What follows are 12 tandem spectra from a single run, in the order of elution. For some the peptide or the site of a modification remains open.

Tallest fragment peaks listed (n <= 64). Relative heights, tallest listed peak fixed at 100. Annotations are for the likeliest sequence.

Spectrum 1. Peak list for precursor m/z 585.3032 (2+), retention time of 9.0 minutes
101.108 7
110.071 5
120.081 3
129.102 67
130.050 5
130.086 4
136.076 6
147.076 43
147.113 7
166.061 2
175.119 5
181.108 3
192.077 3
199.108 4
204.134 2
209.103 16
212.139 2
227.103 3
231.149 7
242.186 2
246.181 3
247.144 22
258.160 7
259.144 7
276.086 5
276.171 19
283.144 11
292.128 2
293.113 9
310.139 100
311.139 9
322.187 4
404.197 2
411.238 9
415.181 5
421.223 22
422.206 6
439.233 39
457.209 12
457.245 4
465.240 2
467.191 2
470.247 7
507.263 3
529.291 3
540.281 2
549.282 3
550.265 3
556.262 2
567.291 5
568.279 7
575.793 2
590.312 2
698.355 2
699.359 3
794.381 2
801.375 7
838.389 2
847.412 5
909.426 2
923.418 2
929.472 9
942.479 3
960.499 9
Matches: not identified

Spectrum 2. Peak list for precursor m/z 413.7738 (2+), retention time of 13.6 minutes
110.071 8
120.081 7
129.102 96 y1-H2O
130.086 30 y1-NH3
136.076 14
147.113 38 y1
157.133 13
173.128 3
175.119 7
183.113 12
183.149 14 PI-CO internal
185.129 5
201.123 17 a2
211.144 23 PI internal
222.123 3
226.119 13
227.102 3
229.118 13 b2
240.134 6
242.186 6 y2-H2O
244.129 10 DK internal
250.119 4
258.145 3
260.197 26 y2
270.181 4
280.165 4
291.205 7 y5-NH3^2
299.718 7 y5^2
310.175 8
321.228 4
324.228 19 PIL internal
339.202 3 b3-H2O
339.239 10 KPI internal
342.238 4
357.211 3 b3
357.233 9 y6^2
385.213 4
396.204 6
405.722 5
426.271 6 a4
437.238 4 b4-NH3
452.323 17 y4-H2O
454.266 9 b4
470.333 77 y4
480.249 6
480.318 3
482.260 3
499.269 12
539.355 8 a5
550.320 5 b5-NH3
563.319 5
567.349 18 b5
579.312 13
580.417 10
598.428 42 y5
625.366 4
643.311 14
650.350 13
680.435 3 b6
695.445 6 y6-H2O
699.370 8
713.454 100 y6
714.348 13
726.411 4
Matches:
#1 IDKPILK [likely, 80%]

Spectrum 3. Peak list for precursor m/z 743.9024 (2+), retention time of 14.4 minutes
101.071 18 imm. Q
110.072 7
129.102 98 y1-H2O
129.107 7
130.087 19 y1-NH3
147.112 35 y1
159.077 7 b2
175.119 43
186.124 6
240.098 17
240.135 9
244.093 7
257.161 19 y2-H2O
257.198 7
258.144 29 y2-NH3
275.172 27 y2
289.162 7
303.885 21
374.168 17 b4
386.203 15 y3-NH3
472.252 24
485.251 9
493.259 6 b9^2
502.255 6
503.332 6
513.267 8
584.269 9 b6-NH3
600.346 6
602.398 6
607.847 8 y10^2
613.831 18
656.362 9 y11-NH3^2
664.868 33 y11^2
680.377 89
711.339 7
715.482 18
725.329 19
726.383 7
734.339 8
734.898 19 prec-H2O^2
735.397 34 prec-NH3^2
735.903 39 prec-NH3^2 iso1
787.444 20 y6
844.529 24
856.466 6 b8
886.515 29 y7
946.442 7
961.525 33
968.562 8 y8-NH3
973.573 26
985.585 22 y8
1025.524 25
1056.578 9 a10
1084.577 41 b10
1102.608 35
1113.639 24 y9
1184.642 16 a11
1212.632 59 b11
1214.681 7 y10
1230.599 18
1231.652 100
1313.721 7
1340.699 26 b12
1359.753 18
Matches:
#1 SANTQVVREVQQK [confident, 99%]

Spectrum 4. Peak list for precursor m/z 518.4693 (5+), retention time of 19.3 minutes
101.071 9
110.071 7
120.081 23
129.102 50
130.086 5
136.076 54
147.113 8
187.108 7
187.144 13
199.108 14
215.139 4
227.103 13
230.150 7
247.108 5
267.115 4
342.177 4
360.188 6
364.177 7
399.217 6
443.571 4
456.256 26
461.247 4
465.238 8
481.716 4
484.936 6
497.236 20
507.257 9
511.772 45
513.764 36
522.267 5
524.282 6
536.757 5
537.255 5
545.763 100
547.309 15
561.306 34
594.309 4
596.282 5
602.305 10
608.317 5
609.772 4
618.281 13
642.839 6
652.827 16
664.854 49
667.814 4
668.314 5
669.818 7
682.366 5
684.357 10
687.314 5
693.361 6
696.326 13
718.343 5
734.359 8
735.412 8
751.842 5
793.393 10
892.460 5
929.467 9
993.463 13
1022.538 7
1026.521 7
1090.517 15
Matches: no confident match

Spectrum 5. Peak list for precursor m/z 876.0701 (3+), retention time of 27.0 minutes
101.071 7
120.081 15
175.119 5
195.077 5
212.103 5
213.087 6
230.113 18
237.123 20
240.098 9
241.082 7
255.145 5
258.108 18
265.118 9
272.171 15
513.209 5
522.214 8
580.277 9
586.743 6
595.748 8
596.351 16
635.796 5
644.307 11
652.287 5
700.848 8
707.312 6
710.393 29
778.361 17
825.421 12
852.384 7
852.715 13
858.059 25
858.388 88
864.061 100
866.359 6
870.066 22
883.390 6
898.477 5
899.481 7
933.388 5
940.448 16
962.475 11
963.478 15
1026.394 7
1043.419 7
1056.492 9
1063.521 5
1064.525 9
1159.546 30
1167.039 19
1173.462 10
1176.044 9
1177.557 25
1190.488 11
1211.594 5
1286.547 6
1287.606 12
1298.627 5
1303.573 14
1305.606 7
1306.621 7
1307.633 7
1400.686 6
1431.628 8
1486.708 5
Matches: no reliable match

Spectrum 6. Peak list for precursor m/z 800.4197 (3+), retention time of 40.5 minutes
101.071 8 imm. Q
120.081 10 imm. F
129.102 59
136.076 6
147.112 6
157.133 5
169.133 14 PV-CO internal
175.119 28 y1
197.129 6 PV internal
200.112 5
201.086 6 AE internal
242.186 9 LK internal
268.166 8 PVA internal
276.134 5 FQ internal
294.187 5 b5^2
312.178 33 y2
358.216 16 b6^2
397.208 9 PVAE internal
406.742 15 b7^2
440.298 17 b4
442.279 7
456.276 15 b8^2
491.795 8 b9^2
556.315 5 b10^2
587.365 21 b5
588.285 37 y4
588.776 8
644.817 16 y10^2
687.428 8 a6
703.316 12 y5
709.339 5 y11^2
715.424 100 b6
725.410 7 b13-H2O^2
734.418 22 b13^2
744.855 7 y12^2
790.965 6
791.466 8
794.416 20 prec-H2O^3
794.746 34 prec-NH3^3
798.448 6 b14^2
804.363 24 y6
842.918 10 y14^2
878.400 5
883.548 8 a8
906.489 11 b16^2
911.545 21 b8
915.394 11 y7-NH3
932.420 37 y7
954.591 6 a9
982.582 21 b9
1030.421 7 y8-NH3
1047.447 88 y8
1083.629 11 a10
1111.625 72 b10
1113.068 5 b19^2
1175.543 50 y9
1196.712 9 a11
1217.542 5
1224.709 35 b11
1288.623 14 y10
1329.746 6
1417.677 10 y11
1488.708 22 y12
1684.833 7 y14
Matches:
#1 RALVFQPVAELKDQTDFEHR [confident, 99%]

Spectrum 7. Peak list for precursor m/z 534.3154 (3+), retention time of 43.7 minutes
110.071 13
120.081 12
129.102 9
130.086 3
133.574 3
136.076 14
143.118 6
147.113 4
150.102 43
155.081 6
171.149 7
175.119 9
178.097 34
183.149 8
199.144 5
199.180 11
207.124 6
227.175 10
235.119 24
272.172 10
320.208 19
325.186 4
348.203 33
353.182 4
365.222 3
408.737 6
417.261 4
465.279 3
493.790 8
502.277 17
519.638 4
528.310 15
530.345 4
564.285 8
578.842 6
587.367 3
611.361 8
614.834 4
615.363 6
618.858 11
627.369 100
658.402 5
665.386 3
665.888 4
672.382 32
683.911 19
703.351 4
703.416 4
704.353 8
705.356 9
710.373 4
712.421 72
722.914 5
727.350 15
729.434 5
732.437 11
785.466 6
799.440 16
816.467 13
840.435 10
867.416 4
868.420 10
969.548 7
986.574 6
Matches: unassigned

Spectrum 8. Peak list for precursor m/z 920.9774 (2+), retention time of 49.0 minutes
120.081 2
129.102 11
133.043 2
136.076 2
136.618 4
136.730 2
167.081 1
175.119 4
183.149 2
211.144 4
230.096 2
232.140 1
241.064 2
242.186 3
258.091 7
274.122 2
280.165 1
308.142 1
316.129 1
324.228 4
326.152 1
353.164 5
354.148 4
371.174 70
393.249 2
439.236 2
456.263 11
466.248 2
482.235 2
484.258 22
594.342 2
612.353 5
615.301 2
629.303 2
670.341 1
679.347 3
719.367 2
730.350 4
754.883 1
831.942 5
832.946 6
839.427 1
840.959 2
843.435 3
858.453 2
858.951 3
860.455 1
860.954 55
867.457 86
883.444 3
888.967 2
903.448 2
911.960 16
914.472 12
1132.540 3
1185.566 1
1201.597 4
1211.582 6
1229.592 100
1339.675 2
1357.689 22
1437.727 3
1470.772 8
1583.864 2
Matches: no confident match

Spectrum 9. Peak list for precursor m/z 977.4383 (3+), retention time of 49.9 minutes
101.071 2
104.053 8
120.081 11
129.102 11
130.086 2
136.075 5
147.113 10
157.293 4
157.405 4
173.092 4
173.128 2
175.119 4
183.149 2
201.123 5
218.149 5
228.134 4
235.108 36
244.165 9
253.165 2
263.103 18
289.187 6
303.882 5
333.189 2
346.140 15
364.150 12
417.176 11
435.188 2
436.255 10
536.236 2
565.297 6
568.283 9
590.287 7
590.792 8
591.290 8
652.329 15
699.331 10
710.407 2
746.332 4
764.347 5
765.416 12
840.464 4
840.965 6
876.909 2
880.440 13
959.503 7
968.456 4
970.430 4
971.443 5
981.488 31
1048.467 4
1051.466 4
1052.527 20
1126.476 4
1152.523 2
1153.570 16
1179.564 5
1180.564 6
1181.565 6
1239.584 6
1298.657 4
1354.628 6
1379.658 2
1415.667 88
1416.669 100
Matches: unidentified

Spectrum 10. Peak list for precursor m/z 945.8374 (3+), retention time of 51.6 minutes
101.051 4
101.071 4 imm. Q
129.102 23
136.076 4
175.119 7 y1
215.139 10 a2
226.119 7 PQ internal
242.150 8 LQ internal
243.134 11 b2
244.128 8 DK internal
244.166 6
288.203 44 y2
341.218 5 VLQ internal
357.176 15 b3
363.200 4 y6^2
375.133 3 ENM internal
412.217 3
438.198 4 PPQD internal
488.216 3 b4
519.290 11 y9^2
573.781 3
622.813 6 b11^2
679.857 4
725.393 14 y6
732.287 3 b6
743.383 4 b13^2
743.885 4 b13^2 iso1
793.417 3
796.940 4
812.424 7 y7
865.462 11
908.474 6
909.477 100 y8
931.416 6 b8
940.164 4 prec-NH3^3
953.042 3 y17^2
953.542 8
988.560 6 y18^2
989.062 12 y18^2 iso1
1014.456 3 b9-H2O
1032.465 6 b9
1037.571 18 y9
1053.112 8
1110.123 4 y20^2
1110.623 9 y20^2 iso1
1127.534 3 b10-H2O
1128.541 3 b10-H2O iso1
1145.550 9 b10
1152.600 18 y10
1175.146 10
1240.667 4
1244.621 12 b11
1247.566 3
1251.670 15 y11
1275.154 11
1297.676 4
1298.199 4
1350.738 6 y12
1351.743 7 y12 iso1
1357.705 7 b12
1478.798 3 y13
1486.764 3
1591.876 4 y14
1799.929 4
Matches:
#1 IENMEDKATLVLQVVDKPSPPQDLR [confident, 99%]

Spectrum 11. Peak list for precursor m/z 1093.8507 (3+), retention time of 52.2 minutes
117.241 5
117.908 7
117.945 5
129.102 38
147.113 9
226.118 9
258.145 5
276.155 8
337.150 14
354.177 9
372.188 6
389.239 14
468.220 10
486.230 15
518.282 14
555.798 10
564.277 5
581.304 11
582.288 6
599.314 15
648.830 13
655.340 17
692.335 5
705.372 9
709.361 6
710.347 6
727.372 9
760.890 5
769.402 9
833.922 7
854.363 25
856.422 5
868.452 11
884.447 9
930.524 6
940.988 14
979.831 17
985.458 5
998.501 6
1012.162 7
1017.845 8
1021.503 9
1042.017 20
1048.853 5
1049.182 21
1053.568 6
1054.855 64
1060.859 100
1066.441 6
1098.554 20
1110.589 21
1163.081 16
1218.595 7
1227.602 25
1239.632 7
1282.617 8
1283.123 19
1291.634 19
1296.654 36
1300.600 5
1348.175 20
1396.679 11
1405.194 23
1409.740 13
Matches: no reliable match

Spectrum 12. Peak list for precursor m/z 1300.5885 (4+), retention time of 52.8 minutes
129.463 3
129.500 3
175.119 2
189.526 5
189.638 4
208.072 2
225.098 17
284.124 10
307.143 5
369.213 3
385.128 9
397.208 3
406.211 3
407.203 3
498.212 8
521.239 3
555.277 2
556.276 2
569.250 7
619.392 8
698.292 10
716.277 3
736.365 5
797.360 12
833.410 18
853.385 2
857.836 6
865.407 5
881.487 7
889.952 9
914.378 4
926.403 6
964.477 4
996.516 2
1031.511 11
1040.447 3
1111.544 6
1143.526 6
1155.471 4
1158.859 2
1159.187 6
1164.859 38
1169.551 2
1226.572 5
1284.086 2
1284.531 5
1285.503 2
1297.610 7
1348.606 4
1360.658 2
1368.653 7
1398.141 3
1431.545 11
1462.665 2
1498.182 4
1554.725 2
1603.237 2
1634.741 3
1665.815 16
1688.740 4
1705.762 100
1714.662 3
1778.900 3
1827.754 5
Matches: no reliable match

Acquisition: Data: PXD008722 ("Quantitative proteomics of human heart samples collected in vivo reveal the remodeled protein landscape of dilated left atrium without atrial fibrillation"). The origin of the sample is Homo sapiens. Sample details: material: right atrium biopsy; clinical group: mitral valve regurgitation; fraction: 7. The digesting enzyme was trypsin. Which instrument and fragmentation? Q Exactive and HCD.